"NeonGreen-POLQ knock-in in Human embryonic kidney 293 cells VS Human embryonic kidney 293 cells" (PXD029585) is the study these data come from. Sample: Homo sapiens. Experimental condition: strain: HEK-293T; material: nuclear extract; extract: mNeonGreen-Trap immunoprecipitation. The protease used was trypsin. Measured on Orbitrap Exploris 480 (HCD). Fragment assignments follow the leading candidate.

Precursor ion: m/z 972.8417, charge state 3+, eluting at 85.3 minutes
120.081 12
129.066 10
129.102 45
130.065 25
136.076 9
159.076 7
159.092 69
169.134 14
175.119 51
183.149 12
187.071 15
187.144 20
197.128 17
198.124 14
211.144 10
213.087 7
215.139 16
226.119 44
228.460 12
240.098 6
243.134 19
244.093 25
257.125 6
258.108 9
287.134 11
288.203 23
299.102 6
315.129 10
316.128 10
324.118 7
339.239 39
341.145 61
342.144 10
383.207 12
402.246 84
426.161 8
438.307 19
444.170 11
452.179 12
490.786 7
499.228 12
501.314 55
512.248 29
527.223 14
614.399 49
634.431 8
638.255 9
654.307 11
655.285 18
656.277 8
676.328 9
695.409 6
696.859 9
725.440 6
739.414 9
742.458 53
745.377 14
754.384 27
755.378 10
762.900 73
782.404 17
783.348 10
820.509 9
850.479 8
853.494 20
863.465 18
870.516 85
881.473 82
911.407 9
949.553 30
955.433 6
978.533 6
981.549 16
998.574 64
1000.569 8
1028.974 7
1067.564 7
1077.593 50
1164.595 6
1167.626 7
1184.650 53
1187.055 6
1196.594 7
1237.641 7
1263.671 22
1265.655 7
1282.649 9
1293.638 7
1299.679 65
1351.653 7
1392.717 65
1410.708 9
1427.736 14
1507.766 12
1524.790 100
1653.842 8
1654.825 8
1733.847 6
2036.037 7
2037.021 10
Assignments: 175.119 y1 | 288.203 y2 | 402.246 y3 | 501.314 y4 | 614.399 y5 | 742.458 y6 | 870.516 y7 | 998.574 y8 | 1184.650 y9 | 1299.679 y10 | 1427.736 y11 | 1524.790 y12 | 762.900 y12++ | 1653.842 y13 | 2036.037 y16 | 187.071 b2 | 244.093 b3 | 315.129 b4 | 444.170 b5 | 654.307 b7 | 782.404 b8 | 881.473 b9 | 978.533 b10 | 1077.593 b11 | 1263.671 b12 | 1392.717 b13 | 696.859 b13++ | 853.494 y7-NH3 | 981.549 y8-NH3 | 1167.626 y9-NH3 | 1282.649 y10-NH3 | 1410.708 y11-NH3 | 1507.766 y12-NH3 | 754.384 y12-NH3++ | 426.161 b5-H2O | 863.465 b9-H2O | 159.076 a2 | 287.134 a4 | 129.066 int(GA) | 169.134 int(VP-CO) | 183.149 int(PL-CO) | 197.128 int(VP) | 198.124 int(PQ-CO) | 211.144 int(PL) | 226.119 int(PQ) | 240.098 int(EGA-H2O) | 257.125 int(QQ) | 258.108 int(EGA) | 316.128 int(WE) | 339.239 int(PLK) | 341.145 int(PQD) | 383.207 int(PVW) | 438.307 int(PLKV) | 512.248 int(PVWE) | 527.223 int(PQDW) | 634.431 int(PLKVPV) | 655.285 int(PQDWQ) | 159.092 imm W
Sequences that fit: {"GEGAEPLKVPVWEPQDWQQQLVNIR": "very strong"}
Mods: none
Chemical formula: C132H202N36O39
Precursor mass error: +3.5 ppm
Explained intensity: 78%
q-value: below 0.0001
Protein match: Endonuclease III-like protein 1 (NTHL1, P78549)
Order not shown by the fragments: G1-E2, P6-L7